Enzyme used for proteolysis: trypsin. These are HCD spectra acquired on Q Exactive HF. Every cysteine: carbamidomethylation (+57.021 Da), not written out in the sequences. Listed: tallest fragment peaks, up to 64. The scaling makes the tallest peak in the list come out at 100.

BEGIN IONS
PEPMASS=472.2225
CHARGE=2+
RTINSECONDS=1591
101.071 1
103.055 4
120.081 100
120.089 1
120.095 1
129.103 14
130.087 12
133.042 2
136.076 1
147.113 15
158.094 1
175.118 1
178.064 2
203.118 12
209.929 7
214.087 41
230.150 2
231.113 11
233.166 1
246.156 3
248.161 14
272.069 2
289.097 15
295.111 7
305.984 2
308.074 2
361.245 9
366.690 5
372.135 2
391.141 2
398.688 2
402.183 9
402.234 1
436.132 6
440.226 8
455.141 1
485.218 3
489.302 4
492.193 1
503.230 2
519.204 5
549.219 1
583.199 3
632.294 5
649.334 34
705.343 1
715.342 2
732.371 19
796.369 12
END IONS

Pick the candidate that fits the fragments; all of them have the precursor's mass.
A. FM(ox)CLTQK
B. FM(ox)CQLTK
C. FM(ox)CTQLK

Answer B: FM(ox)CQLTK. Matches among the b and y ions: 7 for A, 10 for B and 7 for C.

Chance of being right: 99%
Assigned peaks:
* 101.071 = imm(Q)
* 120.081 = imm(F)
* 129.103 = y1-H2O
* 130.087 = y1-NH3
* 133.042 = imm(C(cam))
* 147.113 = y1
* 230.150 = y2-H2O
* 231.113 = b2-CH4SO
* 248.161 = y2
* 289.097 = int(CQ)
* 295.111 = b2
* 308.074 = int(M(ox)C)
* 361.245 = y3
* 366.690 = y6-CH4SO++
* 391.141 = b3-CH4SO
* 398.688 = y6++
* 402.183 = int(CQL)
* 436.132 = int(M(ox)CQ)
* 440.226 = precursor-CH4SO++
* 455.141 = b3
* 489.302 = y4
* 503.230 = int(CQLT)
* 519.204 = b4-CH4SO
* 549.219 = int(M(ox)CQL)
* 583.199 = b4
* 649.334 = y5
* 732.371 = y6-CH4SO
* 796.369 = y6